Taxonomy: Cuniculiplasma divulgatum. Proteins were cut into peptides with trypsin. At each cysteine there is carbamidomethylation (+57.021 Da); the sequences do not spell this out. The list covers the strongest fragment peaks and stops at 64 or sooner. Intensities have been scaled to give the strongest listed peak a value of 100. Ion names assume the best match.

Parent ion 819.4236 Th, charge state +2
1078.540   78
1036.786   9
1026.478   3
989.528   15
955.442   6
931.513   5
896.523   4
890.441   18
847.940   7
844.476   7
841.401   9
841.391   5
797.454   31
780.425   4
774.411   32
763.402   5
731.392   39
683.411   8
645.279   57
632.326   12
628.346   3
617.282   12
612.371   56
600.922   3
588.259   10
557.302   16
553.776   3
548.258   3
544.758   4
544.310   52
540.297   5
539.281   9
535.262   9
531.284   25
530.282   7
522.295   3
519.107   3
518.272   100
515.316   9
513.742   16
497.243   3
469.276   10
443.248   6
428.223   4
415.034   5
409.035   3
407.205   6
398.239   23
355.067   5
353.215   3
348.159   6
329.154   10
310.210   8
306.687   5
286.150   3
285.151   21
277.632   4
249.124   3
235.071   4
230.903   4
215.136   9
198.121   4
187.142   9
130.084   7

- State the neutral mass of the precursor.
  Taking the proton mass 1.00728 off the m/z and then multiplying by 2 gives 1636.833 Da.

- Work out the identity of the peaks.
  515.316,y(5)+
612.371,y(6)+ +P
683.411,y(7)+ +A
797.454,y(8)+ +N
896.523,y(9)+ +V
329.154,b(3)+ +RGD
428.223,b(4)+ +V
588.259,b(5)+ +C
645.279,b(6)+ +G
841.401,b(8)+ +PV
955.442,b(9)+ +N
1026.478,b(10)+ +A
513.742,b(10)++
130.084,y(1)-NH3+
780.425,y(8)-NH3+
617.282,a(6)+

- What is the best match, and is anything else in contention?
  {"RGDVCGPVNAPPTVAK": "99%"}

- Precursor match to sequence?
  Calculated m/z: 819.4250; error: -1.8 ppm.

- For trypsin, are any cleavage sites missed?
  Uncut after R1; total 1.